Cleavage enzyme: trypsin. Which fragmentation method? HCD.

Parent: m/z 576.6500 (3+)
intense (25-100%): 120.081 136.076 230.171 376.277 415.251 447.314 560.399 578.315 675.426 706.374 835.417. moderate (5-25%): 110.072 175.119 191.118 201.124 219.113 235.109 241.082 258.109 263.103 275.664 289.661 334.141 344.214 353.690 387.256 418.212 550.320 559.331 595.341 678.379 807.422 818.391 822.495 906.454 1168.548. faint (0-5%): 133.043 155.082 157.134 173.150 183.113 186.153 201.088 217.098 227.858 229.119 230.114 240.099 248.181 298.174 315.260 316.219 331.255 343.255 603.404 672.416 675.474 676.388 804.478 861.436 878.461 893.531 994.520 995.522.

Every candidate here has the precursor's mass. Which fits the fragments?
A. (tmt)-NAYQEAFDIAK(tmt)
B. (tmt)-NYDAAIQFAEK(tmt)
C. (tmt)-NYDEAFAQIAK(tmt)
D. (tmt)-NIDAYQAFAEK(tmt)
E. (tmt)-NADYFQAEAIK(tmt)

Answer: A
b and y ions that find a matching peak: 13 for A, 2 for B, 5 for C, 2 for D and 5 for E.

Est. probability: 0.99
Explained peaks: 120.081: imm. F; 136.076: imm. Y; 191.118: internal-AF-CO; 201.088: internal-EA; 201.124: internal-DI-CO; 219.113: internal-AF; 229.119: internal-DI; 230.114: internal-QE-CO; 230.171: whole tag; 235.109: internal-AY; 240.099: internal-QE-H2O; 258.109: internal-QE; 263.103: internal-FD; 316.219: a1; 334.141: internal-AFD; 344.214: b1; 376.277: y1; 387.256: a2; 415.251: b2; 447.314: y2; 550.320: a3; 560.399: y3; 578.315: b3; 675.426: y4; 678.379: a4; 706.374: b4; 804.478: y5-H2O; 807.422: a5; 818.391: b5-NH3; 822.495: y5; 835.417: b5; 878.461: a6; 893.531: y6; 906.454: b6; 1168.548: b8